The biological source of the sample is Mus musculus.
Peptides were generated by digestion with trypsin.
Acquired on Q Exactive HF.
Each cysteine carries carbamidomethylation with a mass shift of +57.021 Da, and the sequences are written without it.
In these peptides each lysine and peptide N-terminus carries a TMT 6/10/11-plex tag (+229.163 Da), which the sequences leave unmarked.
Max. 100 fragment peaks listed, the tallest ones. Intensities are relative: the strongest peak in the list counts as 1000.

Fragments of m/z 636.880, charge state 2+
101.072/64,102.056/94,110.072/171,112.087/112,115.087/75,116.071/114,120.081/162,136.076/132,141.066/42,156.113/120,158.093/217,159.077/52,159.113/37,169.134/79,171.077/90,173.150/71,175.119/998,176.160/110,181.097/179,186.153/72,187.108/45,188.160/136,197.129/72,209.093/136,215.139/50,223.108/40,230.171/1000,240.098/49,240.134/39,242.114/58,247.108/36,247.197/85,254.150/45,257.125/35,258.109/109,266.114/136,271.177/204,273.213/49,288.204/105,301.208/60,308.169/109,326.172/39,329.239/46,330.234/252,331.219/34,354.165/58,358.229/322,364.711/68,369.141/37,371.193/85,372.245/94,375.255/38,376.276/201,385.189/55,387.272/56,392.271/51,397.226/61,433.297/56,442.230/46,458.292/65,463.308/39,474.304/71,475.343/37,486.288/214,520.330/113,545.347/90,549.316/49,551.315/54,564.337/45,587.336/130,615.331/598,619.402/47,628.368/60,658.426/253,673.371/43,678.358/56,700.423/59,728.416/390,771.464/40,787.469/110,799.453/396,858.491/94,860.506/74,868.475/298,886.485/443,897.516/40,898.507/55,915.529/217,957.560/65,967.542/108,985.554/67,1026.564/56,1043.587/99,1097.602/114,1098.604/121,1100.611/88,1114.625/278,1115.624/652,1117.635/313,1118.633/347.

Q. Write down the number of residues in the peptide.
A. Its length is 9 residues.

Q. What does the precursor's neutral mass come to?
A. Take the m/z, subtract 1.00728, multiply what remains by 2, and you get 1271.745 Da.

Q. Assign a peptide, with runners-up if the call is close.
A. QQELASVLR
Match confidence: high

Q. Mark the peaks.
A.
- 101.07: imm Q
- 102.06: imm E
- 112.09: imm R-NH3
- 141.07: AS-H2O internal
- 158.09: y1-NH3
- 159.08: AS internal
- 159.11: SV-CO internal
- 175.12: y1
- 187.11: SV internal
- 230.17: cleaved tag
- 240.10: QE-H2O internal
- 258.11: QE internal
- 271.18: y2-NH3
- 288.20: y2
- 330.23: a1
- 358.23: b1
- 371.19: QEL internal
- 387.27: y3
- 442.23: QELA internal
- 458.29: a2
- 474.30: y4
- 486.29: b2
- 545.35: y5
- 587.34: a3
- 615.33: b3
- 628.37: prec-NH3²⁺
- 658.43: y6
- 700.42: a4
- 728.42: b4
- 787.47: y7
- 799.45: b5
- 858.49: a6
- 868.48: b6-H2O
- 886.49: b6
- 897.52: y8-H2O
- 898.51: y8-NH3
- 915.53: y8
- 957.56: a7
- 967.54: b7-H2O
- 985.55: b7

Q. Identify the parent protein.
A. Pre-B-cell leukemia transcription factor-interacting protein 1 (Pbxip1, Q3TVI8), residues 608 to 616.